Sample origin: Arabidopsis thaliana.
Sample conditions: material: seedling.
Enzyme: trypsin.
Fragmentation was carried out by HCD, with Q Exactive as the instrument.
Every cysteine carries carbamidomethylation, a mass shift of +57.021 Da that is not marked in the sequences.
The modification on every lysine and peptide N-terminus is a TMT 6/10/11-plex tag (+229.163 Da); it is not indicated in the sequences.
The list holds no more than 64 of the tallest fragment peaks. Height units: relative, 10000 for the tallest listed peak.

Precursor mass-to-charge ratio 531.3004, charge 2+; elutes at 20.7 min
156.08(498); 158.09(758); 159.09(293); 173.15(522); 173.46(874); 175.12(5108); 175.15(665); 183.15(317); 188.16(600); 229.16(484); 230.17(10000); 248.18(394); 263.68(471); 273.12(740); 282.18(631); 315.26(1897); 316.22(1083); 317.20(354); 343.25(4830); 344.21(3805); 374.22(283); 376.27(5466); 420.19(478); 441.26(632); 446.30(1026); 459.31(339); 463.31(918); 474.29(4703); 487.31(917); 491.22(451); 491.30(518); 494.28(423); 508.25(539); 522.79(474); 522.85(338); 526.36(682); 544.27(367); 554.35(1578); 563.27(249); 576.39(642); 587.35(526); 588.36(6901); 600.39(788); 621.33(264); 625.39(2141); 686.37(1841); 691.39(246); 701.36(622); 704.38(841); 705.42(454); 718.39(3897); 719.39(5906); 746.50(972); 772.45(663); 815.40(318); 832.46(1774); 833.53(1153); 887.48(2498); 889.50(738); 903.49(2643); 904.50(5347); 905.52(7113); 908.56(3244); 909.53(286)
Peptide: NPIAFDR
Estimated confidence: near certain, 99%
Modifications: only the fixed ones; Molecular formula: C45[13C]4H77N12[15N]O13; Calculated monoisotopic mass: 1060.5868 Da; Precursor mass error: -0.6 ppm; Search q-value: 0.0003; From protein: Amidase 1 (AMI1, Q9FR37); Location: 102-108; Residues the ladder does not order: none
Annotated peaks: 158.09 (y1-NH3), 175.12 (y1), 230.17 (tag ion), 273.12 (y2-NH3), 282.18 (int(PIA)), 316.22 (a1), 344.21 (b1), 420.19 (y3-NH3), 441.26 (b2), 491.22 (y4-NH3), 508.25 (y4), 522.79 (precursor-NH3^2), 526.36 (a3), 554.35 (b3), 621.33 (y5), 625.39 (b4), 701.36 (y6-NH3), 718.39 (y6), 772.45 (b5), 887.48 (b6)